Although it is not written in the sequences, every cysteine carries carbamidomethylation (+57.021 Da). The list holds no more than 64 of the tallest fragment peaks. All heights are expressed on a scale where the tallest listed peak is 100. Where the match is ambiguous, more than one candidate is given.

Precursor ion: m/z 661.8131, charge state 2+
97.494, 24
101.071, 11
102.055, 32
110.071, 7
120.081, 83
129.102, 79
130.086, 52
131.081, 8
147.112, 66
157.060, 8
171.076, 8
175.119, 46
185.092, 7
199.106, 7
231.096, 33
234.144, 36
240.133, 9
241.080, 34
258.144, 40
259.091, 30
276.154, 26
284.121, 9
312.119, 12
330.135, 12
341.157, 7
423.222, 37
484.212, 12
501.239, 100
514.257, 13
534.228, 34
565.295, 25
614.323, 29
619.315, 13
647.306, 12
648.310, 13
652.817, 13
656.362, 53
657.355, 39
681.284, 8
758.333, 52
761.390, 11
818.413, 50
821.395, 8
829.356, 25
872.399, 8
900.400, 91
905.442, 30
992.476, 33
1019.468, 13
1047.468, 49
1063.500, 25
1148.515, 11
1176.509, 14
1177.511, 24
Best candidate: ERLDEDAAFEK (confidence 99%)
Chemical formula: C56H87N15O22
Calculated monoisotopic mass: 1321.6150 Da
Intensity explained: 46%
Precursor neutral mass: 1321.612 Da
Residues whose order the peaks leave open: E1-D4, E5-D6
Peak annotations: 900.400 is b8; 120.081 is immonium F; 129.102 is y1-18; 147.112 is y1; 758.333 is b6; 130.086 is y1-17; 1047.468 is b9; 258.144 is y2-18; 423.222 is y3; 102.055 is a1; 276.154 is y2; 565.295 is y5; 829.356 is b7; 1176.509 is b10; 1019.468 is y9-18; 514.257 is b4; 1148.515 is a10

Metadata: Species listed for the study: Macaca mulatta and Rattus norvegicus. Recorded for this sample: material: dorsolateral prefrontal cortex; time: 19.5 years of age; age group: aged, low tau phosphorylation; extract: heat-stable fraction, total lysate (unenriched). For digestion, trypsin was used. Instrument: Q Exactive.